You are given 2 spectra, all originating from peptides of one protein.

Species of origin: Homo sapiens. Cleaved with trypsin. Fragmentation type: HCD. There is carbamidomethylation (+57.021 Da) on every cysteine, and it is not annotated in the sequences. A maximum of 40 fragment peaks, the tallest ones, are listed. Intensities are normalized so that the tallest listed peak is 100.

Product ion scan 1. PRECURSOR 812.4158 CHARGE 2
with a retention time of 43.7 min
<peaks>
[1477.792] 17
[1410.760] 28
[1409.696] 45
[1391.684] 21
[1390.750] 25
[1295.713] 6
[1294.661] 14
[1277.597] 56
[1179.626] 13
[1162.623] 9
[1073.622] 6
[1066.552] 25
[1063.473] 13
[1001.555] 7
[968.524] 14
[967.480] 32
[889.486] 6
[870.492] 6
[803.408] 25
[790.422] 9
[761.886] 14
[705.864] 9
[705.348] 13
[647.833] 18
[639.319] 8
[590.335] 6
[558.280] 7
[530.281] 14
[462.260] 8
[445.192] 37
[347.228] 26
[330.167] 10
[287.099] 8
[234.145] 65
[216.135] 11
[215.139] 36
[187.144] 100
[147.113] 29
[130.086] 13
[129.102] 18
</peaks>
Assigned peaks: 147.11 [y(1)], 234.15 [y(2)], 347.23 [y(3)], 462.26 [y(4)], 967.48 [y(8)], 1066.55 [y(9)], 1179.63 [y(10)], 1294.66 [y(11)], 647.83 [y(11)²⁺], 1409.70 [y(12)], 705.35 [y(12)²⁺], 761.89 [y(13)²⁺], 215.14 [b(2)], 330.17 [b(3)], 445.19 [b(4)], 558.28 [b(5)], 1277.60 [b(11)], 129.10 [y(1)-H2O], 130.09 [y(1)-NH3], 216.14 [y(2)-H2O], 639.32 [y(11)-NH3²⁺], 1391.68 [y(12)-H2O], 187.14 [a(2)], 530.28 [a(5)], 803.41 [p-H2O²⁺]
Suggested sequence: TLDDIVGRYEDLSK 99%

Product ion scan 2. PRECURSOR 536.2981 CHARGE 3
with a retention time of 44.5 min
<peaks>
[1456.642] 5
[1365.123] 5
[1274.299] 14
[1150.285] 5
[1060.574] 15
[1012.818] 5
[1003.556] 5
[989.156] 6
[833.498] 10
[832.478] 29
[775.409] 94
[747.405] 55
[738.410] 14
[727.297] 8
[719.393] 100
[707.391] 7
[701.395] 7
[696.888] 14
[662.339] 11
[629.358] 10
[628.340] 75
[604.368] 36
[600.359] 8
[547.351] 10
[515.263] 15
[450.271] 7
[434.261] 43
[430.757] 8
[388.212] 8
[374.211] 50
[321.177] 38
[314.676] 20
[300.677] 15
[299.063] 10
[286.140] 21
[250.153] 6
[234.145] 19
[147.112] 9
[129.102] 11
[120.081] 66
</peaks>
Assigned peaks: 147.11 [y(1)], 234.15 [y(2)], 321.18 [y(3)], 434.26 [y(4)], 547.35 [y(5)], 604.37 [y(6)], 719.39 [y(7)], 832.48 [y(8)], 747.41 [y(13)²⁺], 250.15 [b(4)²⁺], 628.34 [b(5)], 314.68 [b(5)²⁺], 775.41 [b(6)], 388.21 [b(6)²⁺], 129.10 [y(1)-H2O], 286.14 [int. IDG], 120.08 [immonium F]
Suggested sequence: ITRQEFIDGILSSK 99%

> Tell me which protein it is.
Dystonin (DST, Q03001).